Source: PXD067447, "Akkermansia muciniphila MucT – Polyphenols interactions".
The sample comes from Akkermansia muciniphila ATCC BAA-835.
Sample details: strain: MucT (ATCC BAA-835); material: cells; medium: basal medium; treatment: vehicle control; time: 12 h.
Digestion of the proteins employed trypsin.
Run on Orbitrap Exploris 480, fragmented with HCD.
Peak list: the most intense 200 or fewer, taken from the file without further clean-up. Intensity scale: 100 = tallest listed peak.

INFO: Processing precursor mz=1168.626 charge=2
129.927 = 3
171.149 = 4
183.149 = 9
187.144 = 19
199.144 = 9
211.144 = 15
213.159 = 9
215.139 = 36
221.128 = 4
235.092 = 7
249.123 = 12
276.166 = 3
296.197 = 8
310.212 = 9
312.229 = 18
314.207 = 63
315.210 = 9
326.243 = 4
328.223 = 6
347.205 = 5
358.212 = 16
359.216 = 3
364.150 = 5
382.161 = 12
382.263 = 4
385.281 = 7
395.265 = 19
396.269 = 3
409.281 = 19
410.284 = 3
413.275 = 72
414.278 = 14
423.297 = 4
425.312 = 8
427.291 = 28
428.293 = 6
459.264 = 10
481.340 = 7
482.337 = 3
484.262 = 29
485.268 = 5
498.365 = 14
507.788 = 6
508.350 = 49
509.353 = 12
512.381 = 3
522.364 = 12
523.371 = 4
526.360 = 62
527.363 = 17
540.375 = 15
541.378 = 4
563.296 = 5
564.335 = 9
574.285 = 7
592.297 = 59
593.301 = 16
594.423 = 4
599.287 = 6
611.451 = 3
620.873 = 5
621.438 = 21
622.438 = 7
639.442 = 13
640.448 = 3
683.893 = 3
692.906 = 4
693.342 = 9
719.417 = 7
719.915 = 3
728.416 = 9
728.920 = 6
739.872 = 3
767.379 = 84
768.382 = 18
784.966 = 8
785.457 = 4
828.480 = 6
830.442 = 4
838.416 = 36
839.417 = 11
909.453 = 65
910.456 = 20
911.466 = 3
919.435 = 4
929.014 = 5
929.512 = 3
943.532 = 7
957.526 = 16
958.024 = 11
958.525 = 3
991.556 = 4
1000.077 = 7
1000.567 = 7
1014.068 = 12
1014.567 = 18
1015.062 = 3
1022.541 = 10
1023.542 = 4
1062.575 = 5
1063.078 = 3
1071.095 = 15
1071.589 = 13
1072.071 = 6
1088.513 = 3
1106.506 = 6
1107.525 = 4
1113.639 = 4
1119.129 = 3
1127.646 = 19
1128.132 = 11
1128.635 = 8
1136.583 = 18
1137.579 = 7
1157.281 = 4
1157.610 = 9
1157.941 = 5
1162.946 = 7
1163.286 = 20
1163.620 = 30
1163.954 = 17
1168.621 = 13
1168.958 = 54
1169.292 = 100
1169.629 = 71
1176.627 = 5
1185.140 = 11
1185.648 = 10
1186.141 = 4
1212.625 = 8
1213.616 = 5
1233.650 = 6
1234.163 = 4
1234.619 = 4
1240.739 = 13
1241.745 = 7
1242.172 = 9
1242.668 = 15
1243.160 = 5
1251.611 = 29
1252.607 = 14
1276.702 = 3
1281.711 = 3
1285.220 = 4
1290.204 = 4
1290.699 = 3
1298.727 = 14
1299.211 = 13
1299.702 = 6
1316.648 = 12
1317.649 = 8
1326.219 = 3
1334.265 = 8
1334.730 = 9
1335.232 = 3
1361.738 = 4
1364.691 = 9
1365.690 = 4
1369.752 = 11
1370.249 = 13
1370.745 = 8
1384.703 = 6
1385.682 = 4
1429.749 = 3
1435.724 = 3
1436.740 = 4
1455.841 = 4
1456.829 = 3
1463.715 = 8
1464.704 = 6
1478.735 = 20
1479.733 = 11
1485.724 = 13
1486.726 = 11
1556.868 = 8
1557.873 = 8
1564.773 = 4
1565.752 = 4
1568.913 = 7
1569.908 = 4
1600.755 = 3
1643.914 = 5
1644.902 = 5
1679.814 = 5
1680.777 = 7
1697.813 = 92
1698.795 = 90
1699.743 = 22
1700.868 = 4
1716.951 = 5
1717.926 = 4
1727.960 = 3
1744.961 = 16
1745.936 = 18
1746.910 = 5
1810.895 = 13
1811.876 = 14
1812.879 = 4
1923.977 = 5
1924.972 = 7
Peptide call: TIVVLLPDTGDRYLSTPLFTD
Estimated confidence: confident, 99%
Not ruled out: none found
Mods: none
Molecular formula: C107H170N24O34
Matched intensity: 33%
Cleavages seen: 13 of 20
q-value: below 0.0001
Protein: Cysteine synthase (Amuc_2014, B2UP53)
Observed mass: 2335.237 Da
Order taken from the database: T1-I2, T9-D11, R12-L14, P17-L18, T20-D21
Fragment ions: 1697.813: y15; 413.275: b4; 314.207: b3; 526.360: b5; 592.297: y5; 508.350: b5-H2O; 215.139: b2; 621.438: b6-H2O; 395.265: b4-H2O; 187.144: a2; 312.229: IVV internal; 527.363: b5 isotope; 593.301: y5 isotope; 1744.961: b16; 358.212: PLF internal; 414.278: b4 isotope; 498.365: a5; 1810.895: y16; 1485.724: y13; 1168.621: precursor++; 639.442: b6; 382.161: y3; 509.353: b5-H2O isotope; 1486.726: y13 isotope; 693.342: y6; 315.210: b3 isotope; 1212.625: y10; 296.197: b3-H2O; 1557.873: b14 isotope; 425.312: IVVL internal; 1556.868: b14; 622.438: b6-H2O isotope; 1924.972: y17 isotope; 1680.777: y15-NH3; 385.281: a4; 235.092: y2; 574.285: y5-H2O; 1923.977: y17; 1643.914: b15; 1716.951: a16; 364.150: y3-H2O; 326.243: VLL internal; 423.297: VLLP internal; 359.216: PLF internal isotope; 396.269: b4-H2O isotope; 611.451: a6; 640.448: b6 isotope; 1600.755: y14
Likely also present: YKDRPGIIALIGSALSSNGINIDNIAAPADHATR, charge 3, m/z 1168.96; its peaks: 276.166: y2; 347.205: y3; 484.262: y4; 563.296: b4; 599.287: y5; 767.379: y7; 838.416: y8; 909.453: y9; 943.532: b8; 1014.567: b9; 1022.541: y10; 1136.583: y11; 1240.739: b11; 1251.611: y12; 1364.691: y13; 1478.735: y14; 1568.913: b15